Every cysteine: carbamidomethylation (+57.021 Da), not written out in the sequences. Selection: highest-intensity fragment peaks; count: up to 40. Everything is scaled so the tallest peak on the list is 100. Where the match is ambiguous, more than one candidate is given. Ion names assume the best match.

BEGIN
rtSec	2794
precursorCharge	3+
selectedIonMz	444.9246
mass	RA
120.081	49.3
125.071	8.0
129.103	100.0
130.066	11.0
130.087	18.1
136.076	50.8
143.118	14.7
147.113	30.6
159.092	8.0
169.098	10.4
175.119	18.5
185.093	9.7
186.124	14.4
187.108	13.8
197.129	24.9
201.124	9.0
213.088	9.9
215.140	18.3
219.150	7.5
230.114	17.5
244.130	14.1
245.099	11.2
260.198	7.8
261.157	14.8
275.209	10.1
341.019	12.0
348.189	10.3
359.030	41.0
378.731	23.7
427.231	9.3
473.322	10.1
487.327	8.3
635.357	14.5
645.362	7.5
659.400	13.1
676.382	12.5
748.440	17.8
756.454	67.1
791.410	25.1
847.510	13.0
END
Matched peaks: y1-H2O at 129.103, y1 at 147.113, a2 at 215.140, y1-NH3 at 130.087, y6 at 748.440, y5 at 635.357, y7 at 847.510, y2 at 275.209
Likeliest peptide: ELSGVVLCVTKK
Est. probability: 90%
Elemental formula: C58H105N15O18S; Backbone bonds with an ion: 5 of 11; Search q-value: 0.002; Protein: DRTGG domain-containing protein (Ferpe_1759, H9UE69); Species: Fervidobacterium pennivorans; Measured neutral mass: 1331.752 Da; Stretches of unproven order: E1-V5, C8-T10

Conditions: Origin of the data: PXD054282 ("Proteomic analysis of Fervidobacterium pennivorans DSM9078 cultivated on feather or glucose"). The sample under study is from Fervidobacterium pennivorans DSM 9078. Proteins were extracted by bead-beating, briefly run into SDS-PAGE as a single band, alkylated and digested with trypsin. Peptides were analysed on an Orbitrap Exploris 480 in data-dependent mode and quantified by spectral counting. Conditions of this sample: strain: DSM 9078; genome: CP003260. Digested with trypsin. The mass spectrometer was Orbitrap Exploris 480.